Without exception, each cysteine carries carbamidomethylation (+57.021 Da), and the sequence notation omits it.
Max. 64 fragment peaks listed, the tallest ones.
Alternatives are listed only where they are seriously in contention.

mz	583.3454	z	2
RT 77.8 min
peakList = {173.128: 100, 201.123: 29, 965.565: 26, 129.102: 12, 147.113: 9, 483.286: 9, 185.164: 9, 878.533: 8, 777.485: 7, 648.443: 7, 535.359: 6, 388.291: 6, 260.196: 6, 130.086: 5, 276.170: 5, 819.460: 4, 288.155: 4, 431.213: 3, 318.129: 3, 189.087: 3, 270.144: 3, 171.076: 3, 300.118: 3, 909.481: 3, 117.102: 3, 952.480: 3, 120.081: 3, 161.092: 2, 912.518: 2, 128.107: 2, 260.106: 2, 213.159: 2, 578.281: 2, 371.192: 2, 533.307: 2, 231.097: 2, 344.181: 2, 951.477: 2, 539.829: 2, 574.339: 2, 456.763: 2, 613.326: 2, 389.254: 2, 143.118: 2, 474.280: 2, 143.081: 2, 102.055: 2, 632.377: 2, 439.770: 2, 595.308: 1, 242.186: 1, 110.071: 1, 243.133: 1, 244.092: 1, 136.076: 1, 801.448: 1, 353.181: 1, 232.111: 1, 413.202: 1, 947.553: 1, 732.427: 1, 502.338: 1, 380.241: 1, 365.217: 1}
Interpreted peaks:
y1 +K: 147.113
y2 +I: 260.196
y3 +K: 388.291
y4 +F: 535.359
y5 +L: 648.443
y6 +E: 777.485
y7 +T: 878.533
y7^2: 439.770
y8 +S: 965.565
y8^2: 483.286
y9^2 +L: 539.829
b2 +SL: 201.123
b3 +S: 288.155
y1-H2O: 129.102
y1-NH3: 130.086
y2-H2O: 242.186
y6-H2O^2: 380.241
y8-H2O: 947.553
y8-H2O^2: 474.280
b3-H2O: 270.144
b4-H2O: 371.192
a2: 173.128
prec-H2O^2: 574.339
internal ST-CO: 161.092
internal ST-H2O: 171.076
internal ST: 189.087
internal TE: 231.097
internal EL: 243.133
internal FK: 276.170
internal STE-H2O: 300.118
internal STE: 318.129
internal TEL: 344.181
internal LFK: 389.254
internal LSTE: 431.213
internal LFKI: 502.338
imm E: 102.055
imm F: 120.081
Shortlist:
  SLSTELFKIK, 0.50
  SLSTELFKLK, 0.50

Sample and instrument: Organism: Homo sapiens. The peptides result from digestion with trypsin. Fragmentation | HCD.